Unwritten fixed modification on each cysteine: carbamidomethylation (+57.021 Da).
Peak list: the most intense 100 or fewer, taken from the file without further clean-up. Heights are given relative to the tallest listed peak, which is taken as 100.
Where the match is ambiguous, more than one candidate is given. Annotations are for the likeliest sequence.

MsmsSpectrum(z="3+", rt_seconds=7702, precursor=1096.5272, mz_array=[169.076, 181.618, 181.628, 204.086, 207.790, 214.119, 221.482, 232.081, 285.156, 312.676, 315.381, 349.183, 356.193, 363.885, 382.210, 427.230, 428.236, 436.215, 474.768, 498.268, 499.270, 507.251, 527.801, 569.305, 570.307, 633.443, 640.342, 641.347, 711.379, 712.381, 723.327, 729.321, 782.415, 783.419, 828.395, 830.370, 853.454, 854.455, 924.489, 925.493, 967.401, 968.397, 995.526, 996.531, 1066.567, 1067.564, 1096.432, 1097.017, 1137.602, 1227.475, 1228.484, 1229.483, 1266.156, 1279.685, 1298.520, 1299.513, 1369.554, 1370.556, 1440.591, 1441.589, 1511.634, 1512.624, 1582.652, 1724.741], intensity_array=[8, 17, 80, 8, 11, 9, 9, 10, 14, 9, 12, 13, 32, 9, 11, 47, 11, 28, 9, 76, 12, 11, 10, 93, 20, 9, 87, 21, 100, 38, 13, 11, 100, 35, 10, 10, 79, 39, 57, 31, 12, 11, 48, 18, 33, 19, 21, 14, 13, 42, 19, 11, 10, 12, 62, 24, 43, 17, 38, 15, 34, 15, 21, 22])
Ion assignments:
349.183 → y3
436.215 → y4
507.251 → y5
723.327 → y7
967.401 → y9
1227.475 → y11
1298.520 → y12
1369.554 → y13
1440.591 → y14
1511.634 → y15
1724.741 → y18
214.119 → b3
285.156 → b4
356.193 → b5
427.230 → b6
498.268 → b7
569.305 → b8
640.342 → b9
711.379 → b10
782.415 → b11
853.454 → b12
924.489 → b13
995.526 → b14
1066.567 → b15
1137.602 → b16
1279.685 → b18
428.236 → b6 M+1
499.270 → b7 M+1
570.307 → b8 M+1
641.347 → b9 M+1
712.381 → b10 M+1
783.419 → b11 M+1
854.455 → b12 M+1
925.493 → b13 M+1
968.397 → y9 M+1
996.531 → b14 M+1
1067.564 → b15 M+1
1228.484 → y11 M+1
1229.483 → y11 M+2
1299.513 → y12 M+1
1370.556 → y13 M+1
1441.589 → y14 M+1
Best match: AAAAAAAAAAAAAAAAAAAAAAAAAAAAAMEEDSEASSSR - 99%
Mods: none; Elemental formula: C132H219N43O53S; Calculated mass: 3286.5484 Da; Precursor error: +3.5 ppm

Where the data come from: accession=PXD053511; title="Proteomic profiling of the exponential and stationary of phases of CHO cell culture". This one is from Cricetulus griseus. Sample conditions: strain: CHO-K1GS (non-antibody producing); material: cell pellet; medium: CD FortiCHO with 4 mM L-glutamine; treatment: cycloheximide before harvest; dose: 100 µg/ml for 5 min; time: 96 h (exponential phase). Protein cleavage by trypsin. Mass spectrometer: Orbitrap Eclipse. Fragmentation method: HCD.